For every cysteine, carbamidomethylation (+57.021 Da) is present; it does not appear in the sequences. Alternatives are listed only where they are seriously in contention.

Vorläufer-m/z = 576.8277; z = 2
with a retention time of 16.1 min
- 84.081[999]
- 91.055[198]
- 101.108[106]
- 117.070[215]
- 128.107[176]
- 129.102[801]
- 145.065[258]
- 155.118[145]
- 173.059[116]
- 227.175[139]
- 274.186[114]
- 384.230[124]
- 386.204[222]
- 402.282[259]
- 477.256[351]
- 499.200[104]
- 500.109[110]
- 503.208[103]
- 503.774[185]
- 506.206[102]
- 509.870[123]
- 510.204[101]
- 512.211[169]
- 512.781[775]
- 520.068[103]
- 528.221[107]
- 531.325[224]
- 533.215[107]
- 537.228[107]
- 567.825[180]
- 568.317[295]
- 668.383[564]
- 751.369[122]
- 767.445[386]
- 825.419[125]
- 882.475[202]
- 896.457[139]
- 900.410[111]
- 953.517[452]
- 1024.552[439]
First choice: KAADVHEVRK, probability 99%
Calculated mass: 1151.6411 Da
Backbone bonds with an ion: 8 of 9
Source protein: Pyruvate kinase PKM (Pkm, P52480)
Position in protein: 247-256
Taxon: Mus musculus
Fragment matches:
y(3): 402.282
y(4): 531.325
y(5): 668.383
y(6): 767.445
y(6) 2+: 384.230
y(7): 882.475
y(8): 953.517
y(8) 2+: 477.256
y(9): 1024.552
y(9) 2+: 512.781
b(4): 386.204
b(7): 751.369
b(9) 2+: 503.774
y(1)-H2O: 129.102
a(1): 101.108
precursor-H2O 2+: 567.825
precursor-NH3 2+: 568.317
immonium K-NH3: 84.081

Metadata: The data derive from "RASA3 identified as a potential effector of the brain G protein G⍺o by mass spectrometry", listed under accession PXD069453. The sample was taken from Mus musculus. Recorded for this sample: material: whole brain lysate immunoprecipitate; treatment: anti-Gαo IP, GTPγS; dose: 100 µM nucleotide; extract: gel plug in-gel tryptic digest. For digestion, trypsin was used. What were the spectra measured on? Q Exactive Plus.